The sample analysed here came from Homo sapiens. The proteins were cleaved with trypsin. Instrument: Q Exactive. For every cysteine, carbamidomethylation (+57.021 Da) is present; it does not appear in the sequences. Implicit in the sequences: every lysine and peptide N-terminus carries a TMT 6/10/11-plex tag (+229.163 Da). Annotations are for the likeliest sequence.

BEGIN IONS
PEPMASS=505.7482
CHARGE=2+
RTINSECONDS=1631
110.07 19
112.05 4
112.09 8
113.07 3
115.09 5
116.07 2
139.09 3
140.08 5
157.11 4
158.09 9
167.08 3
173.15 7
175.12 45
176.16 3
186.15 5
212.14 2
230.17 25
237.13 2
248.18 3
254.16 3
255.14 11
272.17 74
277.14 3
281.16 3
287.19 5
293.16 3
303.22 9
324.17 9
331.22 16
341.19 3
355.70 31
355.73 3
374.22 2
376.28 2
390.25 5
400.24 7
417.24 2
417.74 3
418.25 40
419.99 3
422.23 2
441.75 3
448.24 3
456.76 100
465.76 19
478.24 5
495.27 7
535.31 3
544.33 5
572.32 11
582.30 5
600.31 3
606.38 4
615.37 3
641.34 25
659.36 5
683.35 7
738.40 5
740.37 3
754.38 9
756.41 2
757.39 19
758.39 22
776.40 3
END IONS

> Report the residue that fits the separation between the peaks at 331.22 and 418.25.
The two peaks differ by 87.03; this matches serine (S), residue mass 87.03.

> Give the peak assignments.
y1 175.12
y2 272.17
b1 331.22
b2 418.25
b4 572.32
y1-H2O 157.11
y1-NH3 158.09
y2-H2O 254.16
y2-NH3 255.14
y3-H3PO4 341.19
y5-H3PO4 495.27
y6-H3PO4 582.30
b2-H2O 400.24
b5-H3PO4 641.34
b6-H3PO4 738.40
a1 303.22
a2 390.25
a4 544.33
precursor-H3PO4 2+ 456.76
R-NH3 immonium 112.09
intact tag 230.17

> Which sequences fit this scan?
TSPGS[+79.9663]PR (0.99)

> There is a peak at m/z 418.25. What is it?
It is b2 at m/z 418.25: the first 2 residues (TS), charge 1+.